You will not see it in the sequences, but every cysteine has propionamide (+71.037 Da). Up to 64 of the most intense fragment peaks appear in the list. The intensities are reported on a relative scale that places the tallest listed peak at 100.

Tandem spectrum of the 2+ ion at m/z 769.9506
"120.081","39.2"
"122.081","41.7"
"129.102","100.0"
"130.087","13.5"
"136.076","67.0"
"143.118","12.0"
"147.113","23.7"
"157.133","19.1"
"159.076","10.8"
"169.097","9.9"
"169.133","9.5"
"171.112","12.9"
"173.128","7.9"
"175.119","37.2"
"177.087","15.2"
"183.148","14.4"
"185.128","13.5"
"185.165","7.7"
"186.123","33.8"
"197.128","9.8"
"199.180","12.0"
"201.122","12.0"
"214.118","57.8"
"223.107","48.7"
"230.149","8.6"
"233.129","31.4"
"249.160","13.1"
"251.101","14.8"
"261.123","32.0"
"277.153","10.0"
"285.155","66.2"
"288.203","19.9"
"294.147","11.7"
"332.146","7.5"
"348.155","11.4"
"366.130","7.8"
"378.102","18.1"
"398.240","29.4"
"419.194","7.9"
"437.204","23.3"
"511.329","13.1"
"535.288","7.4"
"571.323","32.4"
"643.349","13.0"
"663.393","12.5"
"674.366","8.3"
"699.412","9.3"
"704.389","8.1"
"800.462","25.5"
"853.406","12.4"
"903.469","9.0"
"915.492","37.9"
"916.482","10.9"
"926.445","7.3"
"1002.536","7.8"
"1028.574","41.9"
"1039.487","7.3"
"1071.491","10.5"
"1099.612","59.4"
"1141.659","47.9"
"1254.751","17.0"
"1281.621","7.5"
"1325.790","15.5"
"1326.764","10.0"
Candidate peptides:
1) NVAILLDTKGPEIR | 99%
Mods: none | Chemical formula: C68H119N19O21 | Precursor error: +2.5 ppm | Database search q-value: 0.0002
Peaks accounted for: 285.155 b3, 214.118 b2, 1141.659 y10, 1028.574 y9, 915.492 y8, 175.119 y1, 186.123 a2, 571.323 y5, 398.240 b4, 800.462 y7, 288.203 y2, 1254.751 y11, 1325.790 y12, 511.329 b5, 663.393 y12++, 699.412 y6

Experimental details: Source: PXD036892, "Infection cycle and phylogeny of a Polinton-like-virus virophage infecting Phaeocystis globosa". The study isolates and characterises a virophage (PgVV-14T) that co-infects the alga Phaeocystis globosa together with the giant virus PgV-14T. Proteomics was done on purified viral particles, a virophage-only lysate, and infected versus control cells at early, middle and late infection (4, 6 and 8 h). Cleaved with trypsin. Tandem mass spectra were obtained by HCD.